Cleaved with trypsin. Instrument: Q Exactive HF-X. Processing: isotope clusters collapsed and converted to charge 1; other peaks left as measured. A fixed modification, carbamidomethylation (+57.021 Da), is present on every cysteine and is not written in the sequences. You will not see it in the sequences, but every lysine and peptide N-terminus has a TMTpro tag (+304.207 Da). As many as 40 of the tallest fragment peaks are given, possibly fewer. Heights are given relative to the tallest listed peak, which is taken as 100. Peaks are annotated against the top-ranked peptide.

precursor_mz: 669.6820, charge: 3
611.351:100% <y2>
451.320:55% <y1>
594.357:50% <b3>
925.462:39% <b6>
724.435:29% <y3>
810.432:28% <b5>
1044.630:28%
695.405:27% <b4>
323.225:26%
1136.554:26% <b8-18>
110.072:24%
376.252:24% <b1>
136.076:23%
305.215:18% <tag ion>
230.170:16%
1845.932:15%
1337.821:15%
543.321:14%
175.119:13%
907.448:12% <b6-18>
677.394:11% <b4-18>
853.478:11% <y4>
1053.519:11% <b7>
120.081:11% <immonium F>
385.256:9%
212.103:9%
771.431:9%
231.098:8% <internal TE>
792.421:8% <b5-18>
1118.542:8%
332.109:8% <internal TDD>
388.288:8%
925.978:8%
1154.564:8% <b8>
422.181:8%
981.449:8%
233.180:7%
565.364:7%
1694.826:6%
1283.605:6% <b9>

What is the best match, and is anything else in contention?
AFATDDQTEICK (0.99)

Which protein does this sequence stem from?
Ribosome maturation protein SBDS (SBDS, A0A9F3QTH8), residues 74 to 85.

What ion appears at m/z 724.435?
The ion y3 gives the peak at m/z 724.435; it corresponds to the last 3 residues (ICK), charge 1+.

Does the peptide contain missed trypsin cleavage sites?
No missed sites.

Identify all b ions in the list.
b1, b3, b4, b5, b6, b7, b8 and b9.